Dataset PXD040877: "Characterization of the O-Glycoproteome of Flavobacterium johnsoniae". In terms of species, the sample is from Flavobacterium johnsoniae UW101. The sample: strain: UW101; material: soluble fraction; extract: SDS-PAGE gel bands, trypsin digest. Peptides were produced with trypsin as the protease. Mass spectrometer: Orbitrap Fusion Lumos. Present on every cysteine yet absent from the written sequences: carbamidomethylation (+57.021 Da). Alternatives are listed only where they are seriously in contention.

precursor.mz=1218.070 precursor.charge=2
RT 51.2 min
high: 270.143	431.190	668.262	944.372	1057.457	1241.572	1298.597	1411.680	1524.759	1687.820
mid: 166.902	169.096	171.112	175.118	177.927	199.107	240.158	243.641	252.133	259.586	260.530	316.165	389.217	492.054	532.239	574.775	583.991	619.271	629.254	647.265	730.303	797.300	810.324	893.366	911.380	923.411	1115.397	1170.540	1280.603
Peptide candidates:
  TPAFDSEYILGAILFENTM(+31.99)DR (fairly high)
Mods: dioxidation on M19
Chemical formula: C108H163N25O37S
Explained intensity: 83%
Bond coverage: 15 of 20
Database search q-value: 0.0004
Taxon: Flavobacterium johnsoniae
Order not fixed by the main ion series: T1-P2, F4-D5, N17-D20
Peak assignments: 169.10 int(PA) | 171.11 a2 | 175.12 y1 | 199.11 b2 | 252.13 b3-18 | 270.14 b3 | 316.17 int(PAF) | 431.19 int(PAFD) | 532.24 b5 | 619.27 b6 | 647.27 int(PAFDSE) | 668.26 y5 | 730.30 b7-18 | 797.30 y6 | 893.37 b8-18 | 911.38 b8 | 944.37 y7 | 1057.46 y8 | 1170.54 y9 | 1241.57 y10 | 1298.60 y11 | 1411.68 y12 | 1524.76 y13 | 1687.82 y14